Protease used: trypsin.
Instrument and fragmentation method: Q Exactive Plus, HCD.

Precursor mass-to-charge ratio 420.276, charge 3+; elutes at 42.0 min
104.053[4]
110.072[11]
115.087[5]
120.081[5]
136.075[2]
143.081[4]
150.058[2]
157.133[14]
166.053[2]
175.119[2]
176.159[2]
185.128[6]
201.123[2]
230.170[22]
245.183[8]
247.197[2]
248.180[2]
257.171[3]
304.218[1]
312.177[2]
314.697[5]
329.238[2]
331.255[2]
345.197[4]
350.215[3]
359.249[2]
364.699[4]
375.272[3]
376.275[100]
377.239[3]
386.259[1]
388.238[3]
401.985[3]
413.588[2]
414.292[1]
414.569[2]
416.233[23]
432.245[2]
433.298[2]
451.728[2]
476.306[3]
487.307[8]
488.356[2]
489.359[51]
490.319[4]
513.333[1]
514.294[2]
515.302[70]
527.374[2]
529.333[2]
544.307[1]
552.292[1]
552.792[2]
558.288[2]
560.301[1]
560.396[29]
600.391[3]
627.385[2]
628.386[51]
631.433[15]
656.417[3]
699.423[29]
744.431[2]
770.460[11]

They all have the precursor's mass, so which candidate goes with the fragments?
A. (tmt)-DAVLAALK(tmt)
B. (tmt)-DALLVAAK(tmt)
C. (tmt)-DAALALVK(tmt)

(tmt)-DAVLAALK(tmt) (A). Matched fragment ions of the b and y series: 11 for A, 3 for B and 3 for C.

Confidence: confident
Marked peaks: 376.275 [y1] | 489.359 [y2] | 245.183 [y2(2+)] | 560.396 [y3] | 631.433 [y4] | 345.197 [b1] | 416.233 [b2] | 515.302 [b3] | 628.386 [b4] | 699.423 [b5] | 770.460 [b6] | 359.249 [y1-NH3] | 388.238 [a2] | 487.307 [a3] | 600.391 [a4] | 115.087 [int(AA-CO)] | 143.081 [int(AA)] | 157.133 [int(LA-CO)] | 185.128 [int(LA)] | 230.170 [cleaved tag]